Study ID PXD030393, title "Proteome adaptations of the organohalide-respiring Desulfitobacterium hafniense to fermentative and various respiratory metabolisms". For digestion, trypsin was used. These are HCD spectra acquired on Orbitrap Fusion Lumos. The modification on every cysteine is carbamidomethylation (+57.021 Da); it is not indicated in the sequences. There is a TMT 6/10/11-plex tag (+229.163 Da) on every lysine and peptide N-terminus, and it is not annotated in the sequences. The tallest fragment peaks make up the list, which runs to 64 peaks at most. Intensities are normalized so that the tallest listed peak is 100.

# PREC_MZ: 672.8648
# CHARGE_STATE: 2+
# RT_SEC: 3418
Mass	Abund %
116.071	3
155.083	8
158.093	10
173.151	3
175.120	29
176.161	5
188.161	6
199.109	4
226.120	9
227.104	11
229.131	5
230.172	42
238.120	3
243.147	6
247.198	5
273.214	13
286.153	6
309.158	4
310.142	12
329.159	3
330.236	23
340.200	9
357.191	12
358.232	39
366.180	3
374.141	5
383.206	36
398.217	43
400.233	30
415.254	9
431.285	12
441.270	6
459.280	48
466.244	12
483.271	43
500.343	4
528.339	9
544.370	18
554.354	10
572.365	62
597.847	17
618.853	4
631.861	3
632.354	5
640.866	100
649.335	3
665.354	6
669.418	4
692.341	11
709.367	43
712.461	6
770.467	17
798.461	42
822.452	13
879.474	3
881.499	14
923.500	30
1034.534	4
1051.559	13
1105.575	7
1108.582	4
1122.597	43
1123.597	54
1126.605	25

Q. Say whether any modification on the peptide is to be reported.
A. Yes, it bears oxidation on M6.

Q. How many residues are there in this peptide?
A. 10 residues.

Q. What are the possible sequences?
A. QTLPEM[+15.9949]PGAR (very high)

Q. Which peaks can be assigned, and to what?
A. prec-CH4SO(2+) 640.87 | b3 572.37 | b2 459.28 | y5-CH4SO 483.27 | y7-CH4SO 709.37 | b5 798.46 | whole tag 230.17 | b1 358.23 | y4-NH3 383.21 | y4 400.23 | y9-CH4SO 923.50 | y1 175.12 | a1 330.24 | a3 544.37 | a5 770.47 | b6-CH4SO 881.50 | y8-CH4SO 822.45 | a2 431.29 | b3-H2O 554.35 | y1-NH3 158.09 | int(PGA) 226.12 | b2-H2O 441.27 | y3-NH3 286.15 | y2-NH3 229.13 | int(PEM[+15.9949]) 374.14 | b4 669.42

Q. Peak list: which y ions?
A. y1 and y4.

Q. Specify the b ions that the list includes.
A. b1, b2, b3, b4 and b5.